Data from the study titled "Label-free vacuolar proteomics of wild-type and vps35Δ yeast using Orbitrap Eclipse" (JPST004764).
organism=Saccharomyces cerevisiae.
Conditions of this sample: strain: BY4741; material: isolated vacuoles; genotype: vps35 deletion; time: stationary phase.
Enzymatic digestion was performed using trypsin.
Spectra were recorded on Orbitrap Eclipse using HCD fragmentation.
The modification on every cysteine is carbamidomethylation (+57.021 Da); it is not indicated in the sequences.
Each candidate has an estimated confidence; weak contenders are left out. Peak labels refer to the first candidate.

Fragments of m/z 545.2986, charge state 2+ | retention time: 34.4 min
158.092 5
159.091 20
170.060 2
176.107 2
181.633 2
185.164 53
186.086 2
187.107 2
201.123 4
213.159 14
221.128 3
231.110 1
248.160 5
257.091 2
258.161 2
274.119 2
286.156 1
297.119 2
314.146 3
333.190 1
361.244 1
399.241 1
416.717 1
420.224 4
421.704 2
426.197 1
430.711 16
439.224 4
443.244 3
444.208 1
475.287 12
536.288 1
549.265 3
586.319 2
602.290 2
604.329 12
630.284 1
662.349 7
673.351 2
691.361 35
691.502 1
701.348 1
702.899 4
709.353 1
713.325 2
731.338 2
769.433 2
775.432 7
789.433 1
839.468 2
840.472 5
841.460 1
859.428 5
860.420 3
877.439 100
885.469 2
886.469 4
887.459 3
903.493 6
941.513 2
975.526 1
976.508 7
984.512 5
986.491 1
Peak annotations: 248.160 (y2 +TK); 361.244 (y3 +L); 475.287 (y5 +GG); 604.329 (y6 +E); 691.361 (y7 +S); 877.439 (y8 +W); 439.224 (y8(2+)); 976.508 (y9 +V); 213.159 (b2 +LV); 399.241 (b3 +W); 586.319 (y6-H2O); 673.351 (y7-H2O); 859.428 (y8-H2O); 860.420 (y8-NH3); 430.711 (y8-NH3(2+)); 185.164 (a2); 258.161 (VW-CO internal); 274.119 (WS internal); 286.156 (VW internal); 159.091 (immonium W)
Shortlist:
1. LVWSEGGLTK	almost certain, 99%
Mods: none
Precursor mass error: -3.6 ppm
Intensity explained: 73%
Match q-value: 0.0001
Species: Saccharomyces cerevisiae
Neutral mass: 1088.583 Da
Probable co-eluting peptide: NAQLLESWK [z=2] - 186.086 (b2); 314.146 (b3); 333.190 (y2); 420.224 (y3); 549.265 (y4); 662.349 (y5); 775.432 (y6); 903.493 (y7)